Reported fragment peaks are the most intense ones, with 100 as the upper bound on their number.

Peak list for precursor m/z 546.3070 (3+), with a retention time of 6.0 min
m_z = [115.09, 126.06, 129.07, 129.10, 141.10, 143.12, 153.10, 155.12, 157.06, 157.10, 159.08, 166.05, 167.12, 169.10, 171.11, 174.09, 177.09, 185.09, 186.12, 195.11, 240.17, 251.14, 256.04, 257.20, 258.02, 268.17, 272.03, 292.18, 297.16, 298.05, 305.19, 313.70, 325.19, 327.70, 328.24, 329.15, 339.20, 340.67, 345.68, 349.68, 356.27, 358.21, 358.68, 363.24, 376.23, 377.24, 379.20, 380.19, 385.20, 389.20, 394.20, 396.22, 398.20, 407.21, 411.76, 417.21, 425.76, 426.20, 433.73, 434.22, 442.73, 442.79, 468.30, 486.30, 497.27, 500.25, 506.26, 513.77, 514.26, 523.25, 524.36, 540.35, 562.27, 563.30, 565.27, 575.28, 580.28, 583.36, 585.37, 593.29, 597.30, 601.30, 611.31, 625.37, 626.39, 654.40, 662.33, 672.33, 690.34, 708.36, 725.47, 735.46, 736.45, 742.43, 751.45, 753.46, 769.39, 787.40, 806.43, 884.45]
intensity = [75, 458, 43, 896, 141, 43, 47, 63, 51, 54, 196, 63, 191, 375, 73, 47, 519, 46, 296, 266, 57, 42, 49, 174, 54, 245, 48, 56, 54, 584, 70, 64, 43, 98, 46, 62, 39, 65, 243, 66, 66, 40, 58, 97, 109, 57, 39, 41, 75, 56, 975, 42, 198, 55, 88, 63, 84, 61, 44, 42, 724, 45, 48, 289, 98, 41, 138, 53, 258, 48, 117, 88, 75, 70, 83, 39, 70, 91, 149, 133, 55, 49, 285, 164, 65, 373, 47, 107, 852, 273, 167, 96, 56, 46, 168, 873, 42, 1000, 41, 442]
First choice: KKTGAPAVPPPSGSGKSA
Est. probability: 99%
Other candidates: none close
Formula: C71H121N21O23; Matched intensity: 69%; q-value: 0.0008; Protein: Large ribosomal subunit protein bL17 (rplQ, A0A0K2GAN0); Position in protein: 125-142; Taxon: Nitrospira moscoviensis; Order taken from the database: T3-A5, G13-K16, S17-A18
Explained peaks:
m/z 129.07: int. GA
m/z 129.10: b2^2
m/z 141.10: int. AP-CO
m/z 157.10: int. PS-CO
m/z 159.08: y2-H2O
m/z 167.12: int. PP-CO
m/z 169.10: int. AP
m/z 171.11: b3-NH3^2
m/z 177.09: y2
m/z 185.09: int. PS
m/z 186.12: int. GK
m/z 195.11: int. PP
m/z 240.17: b2-NH3
m/z 257.20: b2
m/z 268.17: int. PAV
m/z 292.18: b6^2
m/z 297.16: int. GAPA
m/z 327.70: b7^2
m/z 329.15: int. PSGS
m/z 339.20: int. APAV
m/z 345.68: y8^2
m/z 358.21: int. KTGA
m/z 377.24: b8^2
m/z 379.20: int. PPPS
m/z 385.20: y9-H2O^2
m/z 394.20: y9^2
m/z 425.76: b9^2
m/z 426.20: int. PPSGS
m/z 433.73: y10-H2O^2
m/z 442.73: y10^2
m/z 468.30: b5-H2O
m/z 486.30: b5
m/z 506.26: y6
m/z 514.26: int. PSGSGK
m/z 523.25: int. PPPSGS
m/z 575.28: y7-H2O
m/z 583.36: b6
m/z 593.29: y7
m/z 654.40: b7
m/z 672.33: y8-H2O
m/z 690.34: y8
m/z 725.47: a8
m/z 735.46: b8-H2O
m/z 753.46: b8
m/z 769.39: y9-H2O
m/z 787.40: y9
m/z 884.45: y10

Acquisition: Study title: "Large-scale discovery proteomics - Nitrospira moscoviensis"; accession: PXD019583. Organism(s): Nitrospira moscoviensis. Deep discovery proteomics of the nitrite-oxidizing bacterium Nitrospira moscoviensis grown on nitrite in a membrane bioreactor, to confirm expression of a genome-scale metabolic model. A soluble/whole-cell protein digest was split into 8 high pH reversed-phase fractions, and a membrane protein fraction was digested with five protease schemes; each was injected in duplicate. Sample conditions: strain: M-1; genome: NZ_CP011801.1; material: cells; medium: NOB mineral salts medium with nitrite; setting: membrane bioreactor, steady state; extract: membrane protein fraction (DDM solubilised). For digestion, chymotrypsin was used. The instrument in this experiment was Q Exactive.